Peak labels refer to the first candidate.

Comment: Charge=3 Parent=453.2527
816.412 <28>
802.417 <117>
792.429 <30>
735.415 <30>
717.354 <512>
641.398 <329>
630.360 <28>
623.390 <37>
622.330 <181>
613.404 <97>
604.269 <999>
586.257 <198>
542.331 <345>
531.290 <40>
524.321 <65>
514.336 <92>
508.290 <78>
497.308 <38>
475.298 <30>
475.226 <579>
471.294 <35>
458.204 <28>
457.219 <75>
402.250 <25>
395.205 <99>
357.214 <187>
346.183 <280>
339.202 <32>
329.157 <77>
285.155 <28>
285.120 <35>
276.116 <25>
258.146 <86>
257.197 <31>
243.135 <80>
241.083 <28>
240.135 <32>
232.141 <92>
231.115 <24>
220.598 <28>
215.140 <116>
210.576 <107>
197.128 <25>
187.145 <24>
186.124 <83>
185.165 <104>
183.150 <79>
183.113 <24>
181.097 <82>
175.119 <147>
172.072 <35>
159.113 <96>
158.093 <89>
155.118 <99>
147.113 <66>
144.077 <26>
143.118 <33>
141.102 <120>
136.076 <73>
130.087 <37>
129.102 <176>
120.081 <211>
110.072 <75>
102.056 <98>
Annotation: 604.269 = y_5+; 475.226 = y_4+; 717.354 = y_6+; 542.331 = b_5+; 641.398 = b_6+; 346.183 = y_3+; 586.257 = y_5-H2O+; 357.214 = internal VSVA; 175.119 = y_1+; 215.140 = internal LE-CO; 102.056 = immonium E; 613.404 = a_6+; 514.336 = a_5+; 232.141 = y_2+; 158.093 = y_1-NH3+; 258.146 = internal SVA; 186.124 = b_1+; 243.135 = internal LE; 329.157 = y_3-NH3+; 457.219 = y_4-H2O+; 524.321 = b_5-H2O+; 623.390 = b_6-H2O+; 471.294 = b_4+; 172.072 = internal NG; 240.135 = internal SVA-H2O; 257.197 = a_2+; 458.204 = y_4-NH3+; 144.077 = internal NG-CO
Peptide call: (cam)-KVSVAVLEENGR (confidence 0.60) / K(cam)VSVAVLEENGR (confidence 0.25)

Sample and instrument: organism=Clostridioides difficile 630. Sample conditions: strain: 630; material: spores; extract: total spore proteins, urea 8 M. Proteolytic enzyme: trypsin. MS instrument: Q Exactive HF | fragmentation: HCD.